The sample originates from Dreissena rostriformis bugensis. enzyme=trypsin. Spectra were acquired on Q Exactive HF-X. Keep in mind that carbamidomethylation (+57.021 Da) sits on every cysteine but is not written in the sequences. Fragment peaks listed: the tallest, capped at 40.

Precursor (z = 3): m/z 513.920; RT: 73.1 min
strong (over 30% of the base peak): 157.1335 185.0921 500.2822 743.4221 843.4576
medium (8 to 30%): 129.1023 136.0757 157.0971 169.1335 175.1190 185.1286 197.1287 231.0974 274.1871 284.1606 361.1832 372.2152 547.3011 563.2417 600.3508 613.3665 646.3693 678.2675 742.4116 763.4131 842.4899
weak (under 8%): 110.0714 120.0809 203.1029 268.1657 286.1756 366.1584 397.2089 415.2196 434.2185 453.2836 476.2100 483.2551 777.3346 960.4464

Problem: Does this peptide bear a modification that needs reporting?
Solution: No, there is none to report.

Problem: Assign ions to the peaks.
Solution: 136.0757 immonium Y; 678.2675 y6; 175.1190 y1; 361.1832 y3; 563.2417 y5; 600.3508 b6; 763.4131 b7; 120.0809 immonium F; 476.2100 y4; 453.2836 b5; 777.3346 y7

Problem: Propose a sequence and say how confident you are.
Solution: KGPGLFYVDSDGER, 99%
Looks chimeric with: AITEIPEVR [z=2] - 185.1286 b2; 274.1871 y2; 286.1756 b3; 415.2196 b4; 500.2822 y4; 613.3665 y5; 742.4116 y6; 843.4576 y7